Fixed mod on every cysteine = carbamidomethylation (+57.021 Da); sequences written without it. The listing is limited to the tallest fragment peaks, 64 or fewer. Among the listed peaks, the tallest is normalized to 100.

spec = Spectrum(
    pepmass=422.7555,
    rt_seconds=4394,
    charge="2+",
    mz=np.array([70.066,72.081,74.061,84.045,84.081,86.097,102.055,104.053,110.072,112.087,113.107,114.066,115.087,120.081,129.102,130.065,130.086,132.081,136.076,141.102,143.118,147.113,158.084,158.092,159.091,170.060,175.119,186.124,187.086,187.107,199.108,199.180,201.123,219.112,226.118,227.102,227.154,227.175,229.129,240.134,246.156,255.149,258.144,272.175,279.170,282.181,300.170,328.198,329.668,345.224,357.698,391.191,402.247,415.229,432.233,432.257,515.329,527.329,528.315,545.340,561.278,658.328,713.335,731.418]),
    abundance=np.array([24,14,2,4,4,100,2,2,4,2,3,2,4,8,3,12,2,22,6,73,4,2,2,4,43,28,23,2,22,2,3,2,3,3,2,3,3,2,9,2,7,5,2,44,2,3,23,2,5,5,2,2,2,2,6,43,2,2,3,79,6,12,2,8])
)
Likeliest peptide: LWISVAR (prob. 0.99)
Precursor mass error: -0.3 ppm | Share of listed intensity explained: 59% | Cleavages seen: 6 of 6 | Protein's organism: Dicentrarchus labrax | Precursor neutral mass: 843.496 Da | Order not fixed by the main ion series: none
Ions assigned:
| m/z | ion |
|---|---|
| 86.10 | immonium L/I |
| 545.34 | y5 |
| 272.18 | a2 |
| 159.09 | immonium W |
| 432.26 | y4 |
| 175.12 | y1 |
| 300.17 | b2 |
| 72.08 | immonium V |
| 229.13 | y2-17 |
| 731.42 | y6 |
| 246.16 | y2 |
| 345.22 | y3 |
| 158.09 | y1-17 |
| 201.12 | internal IS |
| 528.32 | y5-17 |
| 527.33 | y5-18 |
| 240.13 | internal SVA-18 |
| 112.09 | immonium R-17 |
| 328.20 | y3-17 |
| 415.23 | y4-17 |
| 357.70 | y6-17^2 |
| 258.14 | internal SVA |
| 187.11 | internal SV |

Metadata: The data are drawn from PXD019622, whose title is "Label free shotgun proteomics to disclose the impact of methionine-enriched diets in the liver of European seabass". organism=Dicentrarchus labrax. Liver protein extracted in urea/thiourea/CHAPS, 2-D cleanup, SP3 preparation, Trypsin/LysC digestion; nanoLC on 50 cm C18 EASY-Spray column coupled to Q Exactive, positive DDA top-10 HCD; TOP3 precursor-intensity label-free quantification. The sample: material: liver; time: 85 days of feeding. Cleaved with trypsin. Measured on Q Exactive.